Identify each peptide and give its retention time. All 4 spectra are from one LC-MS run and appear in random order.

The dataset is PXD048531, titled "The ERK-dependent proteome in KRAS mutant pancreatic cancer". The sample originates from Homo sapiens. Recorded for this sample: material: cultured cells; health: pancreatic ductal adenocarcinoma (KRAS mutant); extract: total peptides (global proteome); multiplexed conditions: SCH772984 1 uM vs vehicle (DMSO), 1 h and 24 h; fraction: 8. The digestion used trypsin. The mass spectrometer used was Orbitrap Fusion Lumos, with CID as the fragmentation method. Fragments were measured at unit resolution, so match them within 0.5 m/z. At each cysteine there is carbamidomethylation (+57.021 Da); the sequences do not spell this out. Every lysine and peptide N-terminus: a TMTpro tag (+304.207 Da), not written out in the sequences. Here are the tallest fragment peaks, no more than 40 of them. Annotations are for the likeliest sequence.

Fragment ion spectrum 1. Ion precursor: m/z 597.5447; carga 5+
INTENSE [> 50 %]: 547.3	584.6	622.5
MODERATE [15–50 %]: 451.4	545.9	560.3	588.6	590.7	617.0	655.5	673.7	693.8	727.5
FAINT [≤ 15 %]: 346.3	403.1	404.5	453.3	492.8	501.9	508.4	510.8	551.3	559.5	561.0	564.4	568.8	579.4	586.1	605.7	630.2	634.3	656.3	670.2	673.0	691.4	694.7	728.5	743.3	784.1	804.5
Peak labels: 451.4 is y(1) +K | 622.5 is y(10)(3+) | 655.5 is y(11)(3+) +V | 693.8 is y(12)(3+) +D | 727.5 is y(13)(3+) +T | 404.5 is b(1) +V | 634.3 is b(3) +TE | 691.4 is b(4) +G | 804.5 is b(5) +L | 617.0 is b(9)(2+) | 673.7 is b(10)(2+) +L
Top hit: VTEGLTDVILYHQPDDKK - almost certain, 99%
Elution time: 88.2 minutes

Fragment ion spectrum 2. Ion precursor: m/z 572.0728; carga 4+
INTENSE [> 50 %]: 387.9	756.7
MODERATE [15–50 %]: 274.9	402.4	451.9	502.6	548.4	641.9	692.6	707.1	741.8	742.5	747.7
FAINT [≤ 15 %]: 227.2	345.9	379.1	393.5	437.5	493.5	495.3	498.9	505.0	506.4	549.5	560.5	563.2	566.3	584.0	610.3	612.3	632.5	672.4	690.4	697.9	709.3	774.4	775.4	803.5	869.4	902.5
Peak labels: 548.4 is y(2) +PK | 274.9 is y(2)(2+) | 774.4 is y(4) +PE | 387.9 is y(4)(2+) | 560.5 is y(7)(2+) +DMV | 692.6 is y(9)(2+) +TY | 741.8 is y(10)(2+) +V | 690.4 is b(4) | 803.5 is b(5) +L | 402.4 is b(5)(2+) | 902.5 is b(6) +V | 451.9 is b(6)(2+) | 502.6 is b(7)(2+) +T | 584.0 is b(8)(2+) +Y | 707.1 is b(10)(2+) +DM | 756.7 is b(11)(2+) +V | 869.4 is b(13)(2+) +PE | 672.4 is b(4)-18 | 697.9 is b(10)-18(2+) | 747.7 is b(11)-18(2+) | 549.5 is y(2) 13C | 775.4 is y(4) 13C
Top hit: GINTLVTYDMVPEPK - almost certain, 99%
Elution time: 102.9 minutes

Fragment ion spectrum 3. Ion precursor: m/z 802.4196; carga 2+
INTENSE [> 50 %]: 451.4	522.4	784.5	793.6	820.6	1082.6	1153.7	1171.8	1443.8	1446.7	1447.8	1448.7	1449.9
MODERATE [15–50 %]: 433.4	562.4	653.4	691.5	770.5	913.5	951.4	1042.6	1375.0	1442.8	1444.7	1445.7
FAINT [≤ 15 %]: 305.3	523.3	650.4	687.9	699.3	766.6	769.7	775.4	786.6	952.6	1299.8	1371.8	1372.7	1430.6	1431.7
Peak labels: 451.4 is y(1) +K | 522.4 is y(2) +A | 653.4 is y(3) +M | 784.5 is y(4) +M | 913.5 is y(5) +E | 1042.6 is y(6) +E | 1171.8 is y(7) +E | 433.4 is b(1) +Q | 562.4 is b(2) +E | 691.5 is b(3) +E | 820.6 is b(4) +E | 951.4 is b(5) +M | 1082.6 is b(6) +M | 1153.7 is b(7) +A | 766.6 is y(4)-18 | 793.6 is p-18(2+) | 523.3 is y(2) 13C | 952.6 is b(5) 13C
Top hit: QEEEMMAK - almost certain, 99%
Elution time: 45.2 minutes

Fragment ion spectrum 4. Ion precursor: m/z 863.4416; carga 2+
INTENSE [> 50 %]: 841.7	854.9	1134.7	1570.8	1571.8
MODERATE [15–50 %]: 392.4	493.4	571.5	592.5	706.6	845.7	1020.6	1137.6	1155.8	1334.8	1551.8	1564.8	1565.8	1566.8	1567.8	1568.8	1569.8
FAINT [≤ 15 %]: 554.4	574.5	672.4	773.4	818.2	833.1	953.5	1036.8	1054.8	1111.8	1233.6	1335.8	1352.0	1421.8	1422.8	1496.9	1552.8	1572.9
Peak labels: 571.5 is y(5) | 672.4 is y(6) +T | 773.4 is y(7) +T | 1020.6 is y(9) +CS | 1134.7 is y(10) +N | 1233.6 is y(11) +V | 1334.8 is y(12) +T | 392.4 is b(1) +S | 493.4 is b(2) +T | 592.5 is b(3) +V | 706.6 is b(4) +N | 953.5 is b(6) +CS | 1054.8 is b(7) +T | 1155.8 is b(8) +T | 1352.0 is b(10) +PV | 1551.8 is b(12) +AE | 554.4 is y(5)-17 | 574.5 is b(3)-18 | 1036.8 is b(7)-18 | 1137.6 is b(8)-18 | 854.9 is p-18(2+) | 1335.8 is y(12) 13C | 1552.8 is b(12) 13C
Top hit: STVNCSTTPVAER - almost certain, 99%
Elution time: 26.0 minutes